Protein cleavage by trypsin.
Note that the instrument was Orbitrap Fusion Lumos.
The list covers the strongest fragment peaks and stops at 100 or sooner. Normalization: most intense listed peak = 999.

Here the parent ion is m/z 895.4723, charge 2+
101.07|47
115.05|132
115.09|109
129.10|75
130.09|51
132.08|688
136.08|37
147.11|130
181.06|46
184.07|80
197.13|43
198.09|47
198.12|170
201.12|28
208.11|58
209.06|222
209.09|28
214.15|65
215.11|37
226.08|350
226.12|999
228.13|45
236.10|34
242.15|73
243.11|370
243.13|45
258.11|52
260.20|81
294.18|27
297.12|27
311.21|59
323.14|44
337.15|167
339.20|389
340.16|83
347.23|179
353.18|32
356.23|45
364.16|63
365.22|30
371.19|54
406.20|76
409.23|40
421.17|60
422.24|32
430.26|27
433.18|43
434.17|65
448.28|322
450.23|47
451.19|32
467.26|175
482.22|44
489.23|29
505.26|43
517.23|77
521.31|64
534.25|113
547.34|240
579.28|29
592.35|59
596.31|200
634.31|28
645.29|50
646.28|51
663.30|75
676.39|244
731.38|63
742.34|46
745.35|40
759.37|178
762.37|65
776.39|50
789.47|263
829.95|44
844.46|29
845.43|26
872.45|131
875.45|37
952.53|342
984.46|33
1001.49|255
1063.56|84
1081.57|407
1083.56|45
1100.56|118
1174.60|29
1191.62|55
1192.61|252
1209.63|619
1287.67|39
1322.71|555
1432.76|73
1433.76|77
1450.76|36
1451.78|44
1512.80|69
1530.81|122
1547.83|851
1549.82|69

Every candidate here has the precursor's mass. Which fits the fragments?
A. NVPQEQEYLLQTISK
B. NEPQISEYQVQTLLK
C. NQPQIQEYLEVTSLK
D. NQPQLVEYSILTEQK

C (NQPQIQEYLEVTSLK). Ion matches (b and y): 3 for A, 2 for B, 15 for C and 8 for D.

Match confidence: firm
Assignments: 101.07 = imm. Q, 129.10 = y1-H2O, 130.09 = y1-NH3, 136.08 = imm. Y, 147.11 = y1, 198.12 = QP-CO internal, 201.12 = VT internal, 214.15 = QI-CO internal, 215.11 = a2, 226.08 = b2-NH3, 226.12 = QP internal, 242.15 = QI internal, 243.11 = b2, 243.13 = LE internal, 258.11 = QE internal, 260.20 = y2, 323.14 = b3-NH3, 339.20 = PQI internal, 340.16 = b3, 347.23 = y3, 353.18 = IQE-H2O internal, 371.19 = IQE internal, 406.20 = EYL internal, 421.17 = QEY internal, 430.26 = y4-H2O, 448.28 = y4, 451.19 = b4-NH3, 467.26 = QPQI internal, 505.26 = YLEV internal, 534.25 = IQEY internal, 547.34 = y5, 596.31 = PQIQE internal, 676.39 = y6, 759.37 = PQIQEY internal, 789.47 = y7, 952.53 = y8, 1063.56 = y9-H2O, 1081.57 = y9, 1191.62 = y10-H2O, 1192.61 = y10-NH3, 1209.63 = y10, 1322.71 = y11, 1432.76 = y12-H2O, 1433.76 = y12-NH3, 1450.76 = y12, 1530.81 = y13-NH3, 1547.83 = y13